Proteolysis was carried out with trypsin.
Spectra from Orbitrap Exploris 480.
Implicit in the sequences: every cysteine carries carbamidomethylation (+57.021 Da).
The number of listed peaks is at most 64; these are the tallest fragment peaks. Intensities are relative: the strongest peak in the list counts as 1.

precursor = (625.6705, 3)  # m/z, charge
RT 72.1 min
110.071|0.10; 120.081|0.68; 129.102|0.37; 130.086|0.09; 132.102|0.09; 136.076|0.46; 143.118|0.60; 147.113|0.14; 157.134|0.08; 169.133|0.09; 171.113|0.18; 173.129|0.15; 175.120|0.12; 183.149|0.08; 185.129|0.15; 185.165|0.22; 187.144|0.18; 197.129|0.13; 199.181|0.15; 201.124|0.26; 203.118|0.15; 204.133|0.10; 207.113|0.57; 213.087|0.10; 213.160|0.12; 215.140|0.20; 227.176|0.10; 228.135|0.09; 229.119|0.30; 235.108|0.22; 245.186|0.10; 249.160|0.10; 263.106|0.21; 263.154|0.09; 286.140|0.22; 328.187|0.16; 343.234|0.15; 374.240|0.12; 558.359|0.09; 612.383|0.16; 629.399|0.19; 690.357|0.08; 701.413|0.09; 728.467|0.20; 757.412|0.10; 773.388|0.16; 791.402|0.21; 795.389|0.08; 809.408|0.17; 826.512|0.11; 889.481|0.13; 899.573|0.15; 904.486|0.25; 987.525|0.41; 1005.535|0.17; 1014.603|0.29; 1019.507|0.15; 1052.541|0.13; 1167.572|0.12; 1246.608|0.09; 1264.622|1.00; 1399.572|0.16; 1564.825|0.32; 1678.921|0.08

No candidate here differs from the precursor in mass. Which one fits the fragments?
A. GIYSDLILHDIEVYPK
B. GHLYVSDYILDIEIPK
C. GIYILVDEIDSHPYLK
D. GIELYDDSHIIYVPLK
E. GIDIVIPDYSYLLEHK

Result: E, GIDIVIPDYSYLLEHK. How many b and y ions match? 2 for A, 1 for B, 2 for C, 2 for D and 8 for E.

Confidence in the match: secure
Assignments:
mz,ion
110.071,imm. H
129.102,y1-H2O
130.086,y1-NH3
136.076,imm. Y
143.118,a2
147.113,y1
171.113,b2
207.113,y3++
286.140,b3
328.187,int. DIV
889.481,y7
1052.541,y8
1167.572,y9
1246.608,y10-H2O
1264.622,y10